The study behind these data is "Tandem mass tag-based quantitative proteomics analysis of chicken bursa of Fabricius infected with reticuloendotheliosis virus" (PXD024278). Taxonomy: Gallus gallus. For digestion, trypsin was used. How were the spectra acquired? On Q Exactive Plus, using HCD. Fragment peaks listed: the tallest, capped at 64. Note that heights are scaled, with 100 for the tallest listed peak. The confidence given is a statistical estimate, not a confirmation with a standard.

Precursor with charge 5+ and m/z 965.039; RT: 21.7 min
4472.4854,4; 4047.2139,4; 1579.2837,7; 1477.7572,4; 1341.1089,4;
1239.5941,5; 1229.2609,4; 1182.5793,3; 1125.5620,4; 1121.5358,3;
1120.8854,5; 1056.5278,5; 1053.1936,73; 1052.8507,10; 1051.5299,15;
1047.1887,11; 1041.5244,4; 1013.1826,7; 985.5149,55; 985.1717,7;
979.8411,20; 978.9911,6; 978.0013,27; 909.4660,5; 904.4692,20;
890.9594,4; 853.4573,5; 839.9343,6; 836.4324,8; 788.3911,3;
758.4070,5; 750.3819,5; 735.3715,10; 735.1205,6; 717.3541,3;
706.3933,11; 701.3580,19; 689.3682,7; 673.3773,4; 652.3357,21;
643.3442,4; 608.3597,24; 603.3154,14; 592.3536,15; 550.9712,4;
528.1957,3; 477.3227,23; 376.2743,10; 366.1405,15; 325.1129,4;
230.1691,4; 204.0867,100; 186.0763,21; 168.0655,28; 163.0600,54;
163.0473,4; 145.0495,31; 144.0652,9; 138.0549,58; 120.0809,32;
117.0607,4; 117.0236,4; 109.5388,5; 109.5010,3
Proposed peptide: (+229.16)-RVEK(+229.16)EDEGNYEFFFN(+1864.63)DTK(+229.16) as its M+2 isotope (fairly high, 90%)
Formula: C195[13C]12H319N30[15N]3O96
Monoisotopic mass: 4818.1408 Da
Intensity explained: 73%
Backbone bonds with an ion: 10 of 17
Neutral mass: 4820.159 Da (M+2 peak)
Order not fixed by the main ion series: R1-D6, E7-N9
Fragment assignments: imm(F) 120.0809; oxonium HexNAc fragment 138.0549; oxonium HexNAc fragment 144.0652; oxonium HexNAc-2H2O 168.0655; oxonium HexNAc-H2O 186.0763; oxonium HexNAc 204.0867; whole tag 230.1691; oxonium HexHexNAc 366.1405; y1 376.2743; y2 477.3227; oxonium Hex2HexNAc 528.1957; y3 592.3536; b11(3+) 603.3154; b6(2+) 608.3597; b12(3+) 652.3357; y4-NH3 689.3682; b13(3+) 701.3580; y4 706.3933; b14(3+) 750.3819; b9(2+) 758.4070; b15(3+) 788.3911; y5-NH3 836.4324; b10(2+) 839.9343; y5 853.4573; b11(2+) 904.4692; b12(2+) 978.0013; Y0(3+) 985.5149; b13(2+) 1051.5299; Y1(3+) 1053.1936; Y2(3+) 1120.8854; b16(2+) 1239.5941; Y0(2+) 1477.7572; Y1(2+) 1579.2837